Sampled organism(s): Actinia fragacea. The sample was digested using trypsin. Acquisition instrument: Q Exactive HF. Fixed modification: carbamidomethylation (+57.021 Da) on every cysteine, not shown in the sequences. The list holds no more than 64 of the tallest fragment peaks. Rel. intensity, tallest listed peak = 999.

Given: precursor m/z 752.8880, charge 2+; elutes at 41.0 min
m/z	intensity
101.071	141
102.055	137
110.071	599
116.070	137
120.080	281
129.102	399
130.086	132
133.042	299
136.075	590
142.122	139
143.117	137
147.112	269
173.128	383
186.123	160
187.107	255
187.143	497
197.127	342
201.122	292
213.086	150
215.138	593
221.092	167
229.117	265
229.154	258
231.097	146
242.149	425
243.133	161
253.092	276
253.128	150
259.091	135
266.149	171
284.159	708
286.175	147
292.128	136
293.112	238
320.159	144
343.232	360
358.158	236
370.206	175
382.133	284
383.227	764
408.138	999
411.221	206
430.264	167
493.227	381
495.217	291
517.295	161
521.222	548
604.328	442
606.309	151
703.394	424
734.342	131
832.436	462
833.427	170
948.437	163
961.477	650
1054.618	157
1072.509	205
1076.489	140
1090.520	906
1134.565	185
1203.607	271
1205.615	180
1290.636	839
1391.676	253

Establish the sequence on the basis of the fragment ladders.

Charge 2+ and m/z 752.8880 put the neutral mass of the precursor at 1503.761 Da.

y series (read from the C-terminus; start 19.018, water plus a proton):
y1 147.112: +128.094 = K
y3 343.232: +196.120 = a gap consistent with P + V
y4 430.264: +87.032 = S
y5 517.295: +87.031 = S
y6 604.328: +87.033 = S
y7 703.394: +99.066 = V
y8 832.436: +129.042 = E
y9 961.477: +129.041 = E
y10 1090.520: +129.043 = E
y11 1203.607: +113.087 = L/I
y12 1290.636: +87.029 = S
y13 1391.676: +101.040 = T
The last y ion falls 113.09 short of MH+, which corresponds to L/I

These steps get as far as LTSLEEEVSSS{196.120}K, leaving the gaps open. Any L could be I.

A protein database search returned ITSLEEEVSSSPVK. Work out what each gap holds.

- PV: calculated 196.121, observed 196.120
Whole peptide: calculated 1503.767 Da, measured 1503.761.

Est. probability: 99%
Assignments:
y(1) 147.112
y(3) 343.232
y(4) 430.264
y(5) 517.295
y(6) 604.328
y(7) 703.394
y(8) 832.436
y(9) 961.477
y(10) 1090.520
y(11) 1203.607
y(12) 1290.636
y(13) 1391.676
b(2) 215.138
y(1)-H2O 129.102
y(1)-NH3 130.086
y(2)-NH3 229.154
y(10)-H2O 1072.509
b(2)-H2O 197.127
b(3)-H2O 284.159
a(2) 187.143
internal-SL-CO 173.128
internal-VS 187.107
internal-SL 201.122
internal-EV 229.117
internal-EE-CO 231.097
internal-LE 243.133
internal-EE 259.091
internal-EEV 358.158
E immonium 102.055